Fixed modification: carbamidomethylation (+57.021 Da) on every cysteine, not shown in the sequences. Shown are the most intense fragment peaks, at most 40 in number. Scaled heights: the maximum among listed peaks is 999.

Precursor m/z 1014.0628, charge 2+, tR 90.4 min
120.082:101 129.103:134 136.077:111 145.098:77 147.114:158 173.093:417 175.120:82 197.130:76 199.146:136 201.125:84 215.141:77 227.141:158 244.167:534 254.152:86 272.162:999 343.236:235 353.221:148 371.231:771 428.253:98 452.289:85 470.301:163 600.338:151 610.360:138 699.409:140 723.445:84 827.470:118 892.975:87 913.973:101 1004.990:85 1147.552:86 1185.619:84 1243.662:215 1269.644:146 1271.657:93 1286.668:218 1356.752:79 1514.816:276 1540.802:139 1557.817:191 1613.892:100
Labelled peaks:
| m/z | ion |
|---|---|
| 129.10 | y1-H2O |
| 145.10 | a2 |
| 147.11 | y1 |
| 173.09 | b2 |
| 197.13 | int VP |
| 199.15 | int VV |
| 215.14 | int TI |
| 227.14 | y2-NH3 |
| 244.17 | y2 |
| 254.15 | b3-H2O |
| 272.16 | b3 |
| 343.24 | y3 |
| 353.22 | b4-H2O |
| 371.23 | b4 |
| 452.29 | b5-H2O |
| 470.30 | b5 |
| 600.34 | y5 |
| 610.36 | b7-H2O |
| 699.41 | y6 |
| 723.45 | b8-H2O |
| 1185.62 | y10 |
| 1269.64 | y11-NH3 |
| 1286.67 | y11 |
| 1540.80 | y14-NH3 |
| 1557.82 | y14 |
Rank 1: TAVVVGTITDDVR[Deamidated]VQEVPK
Conf.: very likely, 95%
Other candidates: -
Bonds covered: 11 of 18
Organism: Homo sapiens
Neutral mass: 2026.111 Da

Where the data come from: Species of origin: Homo sapiens. Protein cleavage by trypsin. The data were collected using HCD fragmentation.